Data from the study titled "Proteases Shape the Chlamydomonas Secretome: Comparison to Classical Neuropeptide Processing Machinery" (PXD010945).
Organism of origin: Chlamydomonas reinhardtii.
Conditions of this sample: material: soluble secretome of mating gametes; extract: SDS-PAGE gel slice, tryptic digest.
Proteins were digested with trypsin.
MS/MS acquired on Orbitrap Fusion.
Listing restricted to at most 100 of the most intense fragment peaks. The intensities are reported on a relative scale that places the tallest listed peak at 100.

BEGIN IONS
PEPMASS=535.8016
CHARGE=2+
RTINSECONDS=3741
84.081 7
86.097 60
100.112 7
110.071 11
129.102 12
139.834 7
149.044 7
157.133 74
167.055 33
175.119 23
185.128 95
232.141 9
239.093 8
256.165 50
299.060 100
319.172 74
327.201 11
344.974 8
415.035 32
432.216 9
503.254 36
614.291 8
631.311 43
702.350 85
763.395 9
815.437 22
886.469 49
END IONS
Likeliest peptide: ALALAQAAEGR, probability 99%
Molecular formula: C45H79N15O15; Precursor mass error: +0.6 ppm; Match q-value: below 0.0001; From protein: Uncharacterized protein (CHLRE_08g385300v5, A8IYY9); Location: 398-408; Protein's organism: Chlamydomonas reinhardtii; Precursor neutral mass: 1069.589 Da; Residues the ladder does not order: A1-L2, A8-E9
Fragment ions: 175.119: y1 | 232.141: y2 | 432.216: y4 | 503.254: y5 | 631.311: y6 | 702.350: y7 | 815.437: y8 | 886.469: y9 | 185.128: b2 | 256.165: b3 | 614.291: y6-NH3 | 157.133: a2 | 86.097: immonium L/I